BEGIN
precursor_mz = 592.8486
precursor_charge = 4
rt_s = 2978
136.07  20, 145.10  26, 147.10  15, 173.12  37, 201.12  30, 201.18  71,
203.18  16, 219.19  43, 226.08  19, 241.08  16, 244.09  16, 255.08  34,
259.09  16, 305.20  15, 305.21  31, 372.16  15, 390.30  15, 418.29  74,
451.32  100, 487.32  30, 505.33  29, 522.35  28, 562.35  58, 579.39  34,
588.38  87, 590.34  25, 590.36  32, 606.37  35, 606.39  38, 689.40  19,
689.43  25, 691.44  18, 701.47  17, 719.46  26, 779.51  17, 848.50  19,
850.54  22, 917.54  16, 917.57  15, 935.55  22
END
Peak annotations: 451.32 = y1 +K[iTRAQ8plex], 579.39 = y2 +Q, 779.51 = y4 +SL, 850.54 = y5 +A, 418.29 = b1 +[iTRAQ8plex]-L, 505.33 = b2 +S, 606.37 = b3 +T, 719.46 = b4 +I, 848.50 = b5 +E, 562.35 = y2-NH3, 487.32 = b2-H2O, 588.38 = b3-H2O, 390.30 = a1, 226.08 = internal NE-H2O, 244.09 = internal NE
Top candidate: [iTRAQ8plex]-LSTIESLQNEVASLQK[iTRAQ8plex] (confidence 99%)
Mods: an iTRAQ 8-plex tag on the N-terminus and an iTRAQ 8-plex tag on K16 | Chemical formula: C89[13C]14H178N26[15N]2O34 | Calculated mass: 2367.3471 Da | Explained intensity: 48% | Bonds covered: 9 of 15 | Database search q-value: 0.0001 | Measured neutral mass: 2367.365 Da

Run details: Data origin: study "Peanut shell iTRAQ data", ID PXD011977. Derived from Arachis hypogaea. Experimental condition: run type: fraction series; material: shell; extract: high-pH reversed-phase peptide fraction; itraq channels: mixed treatment conditions. The digesting enzyme was trypsin. MS/MS acquired on TripleTOF 5600.